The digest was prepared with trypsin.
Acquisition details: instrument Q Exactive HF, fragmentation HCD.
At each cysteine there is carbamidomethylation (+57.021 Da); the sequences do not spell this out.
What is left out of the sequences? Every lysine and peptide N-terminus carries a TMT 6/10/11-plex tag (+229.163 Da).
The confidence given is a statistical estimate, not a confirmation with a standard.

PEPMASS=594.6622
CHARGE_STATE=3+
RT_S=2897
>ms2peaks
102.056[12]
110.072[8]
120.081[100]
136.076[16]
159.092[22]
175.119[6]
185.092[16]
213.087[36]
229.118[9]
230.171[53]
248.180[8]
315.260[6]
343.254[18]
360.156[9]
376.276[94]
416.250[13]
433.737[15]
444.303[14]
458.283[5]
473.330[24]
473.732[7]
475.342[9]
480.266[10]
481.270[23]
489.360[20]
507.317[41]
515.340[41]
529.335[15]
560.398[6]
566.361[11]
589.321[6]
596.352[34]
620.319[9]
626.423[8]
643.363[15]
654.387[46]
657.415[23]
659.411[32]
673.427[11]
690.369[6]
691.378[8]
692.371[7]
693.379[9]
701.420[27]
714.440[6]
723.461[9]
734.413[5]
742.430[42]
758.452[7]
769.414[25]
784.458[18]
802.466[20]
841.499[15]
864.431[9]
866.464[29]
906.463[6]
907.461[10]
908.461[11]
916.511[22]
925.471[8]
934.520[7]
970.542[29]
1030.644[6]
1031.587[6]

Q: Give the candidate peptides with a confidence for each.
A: LTAWTNPDFMK (secure, 99%)

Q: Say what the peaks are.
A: 376.276 is y1 +K | 507.317 is y2 +M | 654.387 is y3 +F | 769.414 is y4 +D | 866.464 is y5 +P | 433.737 is y5^2 | 343.254 is b1 +L | 444.303 is b2 +T | 515.340 is b3 +A | 701.420 is b4 +W | 802.466 is b5 +T | 916.511 is b6 +N | 784.458 is b5-18 | 315.260 is a1 | 673.427 is a4 | 185.092 is internal-PD-28 | 213.087 is internal-PD | 360.156 is internal-PDF | 120.081 is F immonium | 159.092 is W immonium | 230.171 is intact tag

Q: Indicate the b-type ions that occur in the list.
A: b1, b2, b3, b4, b5 and b6.

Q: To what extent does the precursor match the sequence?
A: Taking 594.6602 as the calculated m/z, the error equals +3.4 ppm.